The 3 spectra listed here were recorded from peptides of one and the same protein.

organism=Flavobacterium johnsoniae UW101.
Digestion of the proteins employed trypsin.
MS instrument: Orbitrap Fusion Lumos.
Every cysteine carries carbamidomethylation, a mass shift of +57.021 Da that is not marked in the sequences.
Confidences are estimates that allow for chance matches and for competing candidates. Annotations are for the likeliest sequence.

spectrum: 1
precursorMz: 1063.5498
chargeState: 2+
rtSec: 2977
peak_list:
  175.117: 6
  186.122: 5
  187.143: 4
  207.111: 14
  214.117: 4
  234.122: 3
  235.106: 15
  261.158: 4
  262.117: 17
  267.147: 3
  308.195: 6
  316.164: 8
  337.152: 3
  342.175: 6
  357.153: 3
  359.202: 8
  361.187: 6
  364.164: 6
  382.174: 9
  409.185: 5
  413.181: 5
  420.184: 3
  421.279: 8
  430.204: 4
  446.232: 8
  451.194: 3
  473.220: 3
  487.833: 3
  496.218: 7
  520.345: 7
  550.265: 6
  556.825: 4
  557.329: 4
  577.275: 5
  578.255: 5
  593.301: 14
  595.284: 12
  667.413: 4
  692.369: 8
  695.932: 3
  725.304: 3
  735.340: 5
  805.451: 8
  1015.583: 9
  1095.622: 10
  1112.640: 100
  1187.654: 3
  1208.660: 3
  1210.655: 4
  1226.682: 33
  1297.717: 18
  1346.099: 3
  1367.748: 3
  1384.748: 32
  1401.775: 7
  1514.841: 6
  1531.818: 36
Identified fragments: 175.117 -> y1, 186.122 -> int NV-CO, 207.111 -> a2, 214.117 -> int NV, 234.122 -> int FN-CO, 235.106 -> b2, 262.117 -> int FN, 308.195 -> int PPI, 342.175 -> y3-NH3, 359.202 -> y3, 361.187 -> int FNV, 364.164 -> b3-H2O, 382.174 -> b3, 409.185 -> int FFN, 420.184 -> int FSAN, 421.279 -> int PPIL, 446.232 -> y4, 496.218 -> b4, 520.345 -> int PPILV, 556.825 -> y10++, 557.329 -> y10++ M+1, 577.275 -> b5-H2O, 578.255 -> b5-NH3, 593.301 -> y5, 595.284 -> b5, 667.413 -> int PPILVF, 692.369 -> y6, 805.451 -> y7, 1015.583 -> y9, 1095.622 -> y10-NH3, 1112.640 -> y10, 1226.682 -> y11, 1297.717 -> y12, 1384.748 -> y13, 1531.818 -> y14
Top candidate: SFFNVFSANPPILVFSPSR [99%]

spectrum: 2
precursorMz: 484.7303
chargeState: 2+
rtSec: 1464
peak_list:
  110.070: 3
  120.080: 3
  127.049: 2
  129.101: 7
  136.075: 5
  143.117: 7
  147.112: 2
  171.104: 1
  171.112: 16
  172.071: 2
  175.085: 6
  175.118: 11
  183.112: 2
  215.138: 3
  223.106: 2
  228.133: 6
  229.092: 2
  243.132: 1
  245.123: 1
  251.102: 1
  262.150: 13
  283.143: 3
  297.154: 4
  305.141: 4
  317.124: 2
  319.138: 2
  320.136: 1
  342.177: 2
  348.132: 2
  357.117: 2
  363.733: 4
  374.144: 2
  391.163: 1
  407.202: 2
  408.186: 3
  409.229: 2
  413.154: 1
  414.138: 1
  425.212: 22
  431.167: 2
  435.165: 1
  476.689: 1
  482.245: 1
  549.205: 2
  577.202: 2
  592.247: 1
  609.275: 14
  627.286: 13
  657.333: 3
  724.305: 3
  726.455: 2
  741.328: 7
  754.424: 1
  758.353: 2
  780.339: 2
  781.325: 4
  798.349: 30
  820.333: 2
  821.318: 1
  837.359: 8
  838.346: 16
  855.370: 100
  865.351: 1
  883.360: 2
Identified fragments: 136.075 -> immonium Y, 143.117 -> a2, 171.112 -> b2, 172.071 -> int GN, 175.118 -> y1, 223.106 -> int YS-CO, 228.133 -> b3, 229.092 -> int GGN, 245.123 -> y2-NH3, 251.102 -> int YS, 262.150 -> y2, 305.141 -> y4-H2O++, 317.124 -> int NW(+15.99), 342.177 -> b4, 374.144 -> int GNW(+15.99), 391.163 -> y6-NH3++, 407.202 -> y3-H2O, 408.186 -> y3-NH3, 425.212 -> y3, 431.167 -> int GGNW(+15.99), 609.275 -> y4-H2O, 627.286 -> y4, 724.305 -> y5-NH3, 741.328 -> y5, 780.339 -> y6-H2O, 781.325 -> y6-NH3, 798.349 -> y6, 837.359 -> y7-H2O, 838.346 -> y7-NH3, 855.370 -> y7
Top candidate: LGGNW(+15.99)YSR [90%]

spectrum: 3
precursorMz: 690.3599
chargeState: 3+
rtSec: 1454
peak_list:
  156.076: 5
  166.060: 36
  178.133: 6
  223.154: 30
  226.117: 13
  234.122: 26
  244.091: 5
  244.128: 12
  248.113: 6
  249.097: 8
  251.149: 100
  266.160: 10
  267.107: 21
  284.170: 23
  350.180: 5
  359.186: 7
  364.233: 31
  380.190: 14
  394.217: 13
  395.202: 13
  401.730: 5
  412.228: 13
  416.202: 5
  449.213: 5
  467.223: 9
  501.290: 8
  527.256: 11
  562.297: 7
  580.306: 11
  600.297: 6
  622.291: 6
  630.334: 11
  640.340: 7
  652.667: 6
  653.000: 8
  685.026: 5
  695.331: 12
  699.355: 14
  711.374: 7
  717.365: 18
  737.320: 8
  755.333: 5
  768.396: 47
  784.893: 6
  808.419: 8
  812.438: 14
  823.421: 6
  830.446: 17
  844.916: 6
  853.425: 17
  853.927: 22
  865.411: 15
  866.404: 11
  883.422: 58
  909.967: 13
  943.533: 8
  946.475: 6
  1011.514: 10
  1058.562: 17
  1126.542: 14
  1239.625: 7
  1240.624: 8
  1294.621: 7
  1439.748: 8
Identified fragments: 223.154 -> a2, 244.091 -> int DQ, 244.128 -> int DK, 249.097 -> int HE-H2O, 251.149 -> b2, 266.160 -> y2-H2O, 267.107 -> int HE, 284.170 -> y2, 350.180 -> b6-H2O++, 359.186 -> b6++, 364.233 -> b3, 380.190 -> int IHE, 394.217 -> y3-H2O, 395.202 -> y3-NH3, 412.228 -> y3, 467.223 -> int IHES, 501.290 -> b4, 527.256 -> y4, 630.334 -> b5, 640.340 -> y5, 652.667 -> y17+++, 653.000 -> y17+++ M+1, 699.355 -> b6-H2O, 711.374 -> y6, 717.365 -> b6, 768.396 -> y7, 784.893 -> y14++, 812.438 -> b7-H2O, 830.446 -> b7, 844.916 -> y15-NH3++, 853.425 -> y15++, 853.927 -> y15++ M+1, 865.411 -> y8-H2O, 866.404 -> y8-NH3, 883.422 -> y8, 909.967 -> y16++, 943.533 -> b8, 1011.514 -> y9, 1058.562 -> b9, 1126.542 -> y10, 1239.625 -> y11, 1240.624 -> y11 M+1, 1439.748 -> y13
Top candidate: IHIHESILDKN(+0.98)GAIDQHK [99%]

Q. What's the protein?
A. Conserved protein/domain typically associated with flavoprotein oxygenase DIM6/NTAB family-like protein (Fjoh_1593, A5FJK1).

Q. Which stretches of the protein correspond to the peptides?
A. SFFNVFSANPPILVFSPSR (45-63), IHIHESILDKNGAIDQHK (162-179), LGGNWYSR (186-193).

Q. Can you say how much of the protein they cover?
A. covered=45; length=291 residues; coverage=15%